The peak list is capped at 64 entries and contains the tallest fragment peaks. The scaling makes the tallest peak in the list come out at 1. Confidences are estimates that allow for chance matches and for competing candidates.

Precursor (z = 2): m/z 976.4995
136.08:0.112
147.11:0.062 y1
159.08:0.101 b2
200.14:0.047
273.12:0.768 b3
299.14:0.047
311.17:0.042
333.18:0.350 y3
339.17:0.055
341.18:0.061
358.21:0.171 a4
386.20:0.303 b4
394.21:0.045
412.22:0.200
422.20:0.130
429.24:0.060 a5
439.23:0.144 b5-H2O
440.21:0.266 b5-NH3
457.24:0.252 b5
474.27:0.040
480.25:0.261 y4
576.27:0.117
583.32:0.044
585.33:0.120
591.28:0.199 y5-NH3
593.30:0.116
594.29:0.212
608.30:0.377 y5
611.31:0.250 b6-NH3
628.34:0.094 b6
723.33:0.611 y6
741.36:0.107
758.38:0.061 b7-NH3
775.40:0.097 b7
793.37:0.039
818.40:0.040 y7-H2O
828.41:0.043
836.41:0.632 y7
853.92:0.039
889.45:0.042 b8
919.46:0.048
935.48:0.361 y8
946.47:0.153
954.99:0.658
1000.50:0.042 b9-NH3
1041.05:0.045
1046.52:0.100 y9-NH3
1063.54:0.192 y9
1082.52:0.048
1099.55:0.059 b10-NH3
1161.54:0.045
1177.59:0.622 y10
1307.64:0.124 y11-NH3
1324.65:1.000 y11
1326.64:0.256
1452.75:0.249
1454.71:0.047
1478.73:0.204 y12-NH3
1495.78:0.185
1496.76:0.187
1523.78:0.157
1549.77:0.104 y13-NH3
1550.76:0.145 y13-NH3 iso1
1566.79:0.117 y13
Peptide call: TGNLAK[Carbamyl]FNQVLDQFGEK
Match probability: 0.99
Modified residues: carbamylation on K6; Formula: C86H134N24O28; Precursor mass error: +2.3 ppm; Explained intensity: 69%; From protein: 26S proteasome non-ATPase regulatory subunit 3 (PSMD3, O43242); Position in protein: 369-385; Neutral mass: 1950.984 Da; Residues the ladder does not order: T1-G2, G15-E16

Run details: The material is from Homo sapiens. Recorded for this sample: strain: LoVo. Proteolytic enzyme: trypsin. For these spectra the fragmentation method was HCD.